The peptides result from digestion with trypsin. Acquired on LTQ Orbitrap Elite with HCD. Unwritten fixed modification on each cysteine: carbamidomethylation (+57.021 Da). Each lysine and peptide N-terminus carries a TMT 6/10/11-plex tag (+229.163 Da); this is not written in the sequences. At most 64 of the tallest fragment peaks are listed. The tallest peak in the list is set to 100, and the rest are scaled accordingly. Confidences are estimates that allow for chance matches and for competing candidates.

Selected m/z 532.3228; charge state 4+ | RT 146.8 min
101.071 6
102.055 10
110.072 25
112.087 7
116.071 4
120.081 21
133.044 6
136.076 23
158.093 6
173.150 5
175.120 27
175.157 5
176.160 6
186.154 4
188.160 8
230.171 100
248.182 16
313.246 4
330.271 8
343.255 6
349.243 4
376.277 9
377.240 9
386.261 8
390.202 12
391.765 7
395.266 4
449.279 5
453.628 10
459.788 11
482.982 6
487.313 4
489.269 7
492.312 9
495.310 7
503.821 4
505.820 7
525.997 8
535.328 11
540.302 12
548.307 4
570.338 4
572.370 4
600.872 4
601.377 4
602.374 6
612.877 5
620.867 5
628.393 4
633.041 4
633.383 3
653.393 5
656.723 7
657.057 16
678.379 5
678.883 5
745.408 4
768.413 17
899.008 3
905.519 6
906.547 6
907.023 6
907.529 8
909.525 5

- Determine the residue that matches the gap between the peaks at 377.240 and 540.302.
  It works out to 163.062, which fits tyrosine (Y) (residue mass 163.063).

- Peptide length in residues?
  Peptide length = 12 residues.

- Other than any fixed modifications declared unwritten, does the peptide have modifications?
  No modification to report.

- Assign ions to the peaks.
  175.120 y1; 453.628 y8(3+); 377.240 b1; 540.302 b2; 653.393 b3; 768.413 b4; 612.877 b6(2+); 158.093 y1-NH3; 572.370 y3-NH3; 349.243 a1; 101.071 Q immonium; 112.087 R-NH3 immonium; 120.081 F immonium; 136.076 Y immonium; 230.171 whole tag

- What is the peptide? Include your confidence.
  {"FYLDVKQNAKGR": "high"}

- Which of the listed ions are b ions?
  b1, b2, b3, b4 and b6.